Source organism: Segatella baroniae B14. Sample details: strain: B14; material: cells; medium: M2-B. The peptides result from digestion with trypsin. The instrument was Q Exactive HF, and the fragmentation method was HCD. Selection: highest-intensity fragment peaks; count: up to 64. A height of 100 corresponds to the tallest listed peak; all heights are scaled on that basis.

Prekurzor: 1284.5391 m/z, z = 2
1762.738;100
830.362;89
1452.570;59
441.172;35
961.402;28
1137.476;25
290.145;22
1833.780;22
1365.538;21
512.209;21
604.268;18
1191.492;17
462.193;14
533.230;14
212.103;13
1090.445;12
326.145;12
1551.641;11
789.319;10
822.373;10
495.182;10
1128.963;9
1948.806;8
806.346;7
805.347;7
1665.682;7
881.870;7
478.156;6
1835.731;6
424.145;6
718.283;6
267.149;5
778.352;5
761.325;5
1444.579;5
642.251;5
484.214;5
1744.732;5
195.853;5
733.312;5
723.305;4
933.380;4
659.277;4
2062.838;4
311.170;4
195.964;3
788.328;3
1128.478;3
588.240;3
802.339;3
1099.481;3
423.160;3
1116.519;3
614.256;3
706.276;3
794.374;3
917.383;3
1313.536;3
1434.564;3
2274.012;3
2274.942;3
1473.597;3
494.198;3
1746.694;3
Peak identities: 290.145 (y2) | 462.193 (y4) | 533.230 (y5) | 604.268 (y6) | 733.312 (y7) | 830.362 (y8) | 961.402 (y9) | 1090.445 (y10) | 1191.492 (y11) | 1365.538 (y12) | 1452.570 (y13) | 1551.641 (y14) | 1665.682 (y15) | 1762.738 (y16) | 881.870 (y16++) | 1833.780 (y17) | 917.383 (y17++) | 1948.806 (y18) | 2062.838 (y19) | 1137.476 (y21++) | 806.346 (b7) | 1116.519 (b10) | 1434.564 (y13-H2O) | 1744.732 (y16-H2O) | 1128.963 (y21-NH3++) | 718.283 (b6-NH3) | 788.328 (b7-H2O) | 789.319 (b7-NH3) | 1099.481 (b10-NH3) | 267.149 (a2) | 778.352 (a7) | 212.103 (PN internal) | 311.170 (PNV internal) | 326.145 (PNN internal) | 441.172 (PNND internal) | 512.209 (PNNDA internal)
Call: FFPNNDAPNVSC(pam)TEMPEAAGDDR [fairly high]
PTMs: propionamide on C12; Theoretical neutral mass: 2567.0693 Da; Cleavages seen: 18 of 22; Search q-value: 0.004; Protein: Outer membrane protein (PBR_0331, D8DXY2); Protein's organism: Segatella baroniae; Precursor neutral mass: 2567.064 Da; Residues the ladder does not order: P3-N4, G20-D21, D22-R23